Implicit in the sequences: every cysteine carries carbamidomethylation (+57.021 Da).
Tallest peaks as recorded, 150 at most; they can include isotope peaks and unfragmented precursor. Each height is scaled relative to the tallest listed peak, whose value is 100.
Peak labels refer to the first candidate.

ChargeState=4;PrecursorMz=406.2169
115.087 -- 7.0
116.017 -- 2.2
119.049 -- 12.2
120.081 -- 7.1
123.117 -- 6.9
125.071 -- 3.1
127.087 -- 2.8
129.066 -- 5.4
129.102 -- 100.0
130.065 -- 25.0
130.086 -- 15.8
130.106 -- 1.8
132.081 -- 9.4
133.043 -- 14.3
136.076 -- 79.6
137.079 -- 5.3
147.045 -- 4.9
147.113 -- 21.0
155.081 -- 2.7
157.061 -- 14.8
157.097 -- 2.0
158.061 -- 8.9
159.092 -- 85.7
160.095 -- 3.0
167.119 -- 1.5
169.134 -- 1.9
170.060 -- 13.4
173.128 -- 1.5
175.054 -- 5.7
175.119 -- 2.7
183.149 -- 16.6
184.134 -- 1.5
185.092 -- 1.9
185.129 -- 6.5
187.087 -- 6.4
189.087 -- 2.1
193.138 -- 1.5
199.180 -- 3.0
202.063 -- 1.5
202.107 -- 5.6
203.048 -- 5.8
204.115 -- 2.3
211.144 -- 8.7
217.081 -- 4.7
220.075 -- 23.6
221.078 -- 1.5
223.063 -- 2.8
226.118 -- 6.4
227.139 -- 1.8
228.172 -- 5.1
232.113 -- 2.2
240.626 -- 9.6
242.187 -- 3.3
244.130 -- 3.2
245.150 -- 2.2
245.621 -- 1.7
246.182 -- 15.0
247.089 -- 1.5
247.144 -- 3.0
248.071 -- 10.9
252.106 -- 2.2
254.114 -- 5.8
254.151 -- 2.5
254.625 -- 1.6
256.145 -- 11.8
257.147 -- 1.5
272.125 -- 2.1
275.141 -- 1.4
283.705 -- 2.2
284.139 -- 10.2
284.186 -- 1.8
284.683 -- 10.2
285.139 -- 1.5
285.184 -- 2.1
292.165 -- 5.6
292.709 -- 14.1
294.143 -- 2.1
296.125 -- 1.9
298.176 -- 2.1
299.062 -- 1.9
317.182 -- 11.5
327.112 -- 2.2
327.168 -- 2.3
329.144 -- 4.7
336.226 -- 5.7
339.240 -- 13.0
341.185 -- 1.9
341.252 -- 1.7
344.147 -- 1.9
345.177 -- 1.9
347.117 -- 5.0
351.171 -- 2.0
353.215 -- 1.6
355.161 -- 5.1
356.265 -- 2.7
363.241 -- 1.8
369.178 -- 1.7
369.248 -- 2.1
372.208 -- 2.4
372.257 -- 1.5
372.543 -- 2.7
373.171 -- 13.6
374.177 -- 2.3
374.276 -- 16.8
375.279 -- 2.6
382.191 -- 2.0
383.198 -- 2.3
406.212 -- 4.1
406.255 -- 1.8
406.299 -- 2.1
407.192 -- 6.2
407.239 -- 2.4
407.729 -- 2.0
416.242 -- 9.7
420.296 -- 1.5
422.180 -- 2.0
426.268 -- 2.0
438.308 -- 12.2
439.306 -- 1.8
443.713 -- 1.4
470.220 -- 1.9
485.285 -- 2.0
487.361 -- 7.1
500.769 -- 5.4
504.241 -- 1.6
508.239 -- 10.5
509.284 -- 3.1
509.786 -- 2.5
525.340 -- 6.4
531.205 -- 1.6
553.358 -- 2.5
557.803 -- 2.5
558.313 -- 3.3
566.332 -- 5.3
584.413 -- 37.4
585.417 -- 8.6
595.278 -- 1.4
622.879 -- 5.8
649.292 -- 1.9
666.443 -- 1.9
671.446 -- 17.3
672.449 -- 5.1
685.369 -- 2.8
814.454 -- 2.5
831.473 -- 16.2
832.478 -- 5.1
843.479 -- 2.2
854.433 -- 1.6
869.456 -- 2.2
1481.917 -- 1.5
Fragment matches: 147.113 y1 +K; 246.182 y2 +V; 374.276 y3 +K; 487.361 y4 +I; 584.413 y5 +P; 292.709 y5 2+; 671.446 y6 +S; 336.226 y6 2+; 831.473 y7 +C; 416.242 y7 2+; 509.284 y8 2+ +W; 557.803 y9 2+ +P; 372.208 y9 3+; 292.165 b2 +YK; 508.239 b4 +DT; 254.625 b4 2+; 129.102 y1-H2O; 130.086 y1-NH3; 228.172 y2-H2O; 356.265 y3-H2O; 814.454 y7-NH3; 500.769 y8-NH3 2+; 275.141 b2-NH3; 245.621 b4-H2O 2+; 294.143 b5-H2O 2+; 406.212 precursor 4+; 157.097 int. SP-CO; 183.149 int. PI-CO; 185.092 int. SP; 189.087 int. DT-CO; 211.144 int. PI; 217.081 int. DT; 220.075 int. CS-CO; 242.187 int. IK; 244.130 int. KD; 248.071 int. CS; 256.145 int. PW-CO; 284.139 int. PW; 298.176 int. SPI; 327.168 int. KDT-H2O; 339.240 int. PIK; 345.177 int. KDT; 347.117 int. WC; 426.268 int. SPIK; 438.308 int. PIKV; 531.205 int. PWCS; 133.043 Imm-C(cam); 136.076 Imm-Y; 159.092 Imm-W; 130.106 y1-H2O 13C; 137.079 Imm-Y 13C; 160.095 Imm-W 13C; 221.078 int. CS-CO 13C; 257.147 int. PW-CO 13C; 372.543 y9 3+ 13C; 375.279 y3 13C; 509.786 y8 2+ 13C; 585.417 y5 13C; 672.449 y6 13C; 832.478 y7 13C
Sequence: YKDTPWCSPIKVK
Match probability: 0.99
Monoisotopic mass: 1620.8334 Da | Error: +3.1 ppm | Matched intensity: 65% | Protein match: Sushi repeat-containing protein SRPX (SRPX, P78539) | Position in protein: 51-63 | Stretches of unproven order: Y1-K2, D3-T4

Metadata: The sample material stems from Homo sapiens. The sample: strain: primary adipose-derived stem cells; medium: StemPro E8 serum- and albumin-free medium; time: 24 h preconditioning; method: nanoUPLC C18 reversed phase, Q Exactive Plus, positive mode, label-free. The peptides result from digestion with trypsin. MS2 fragmentation method: HCD.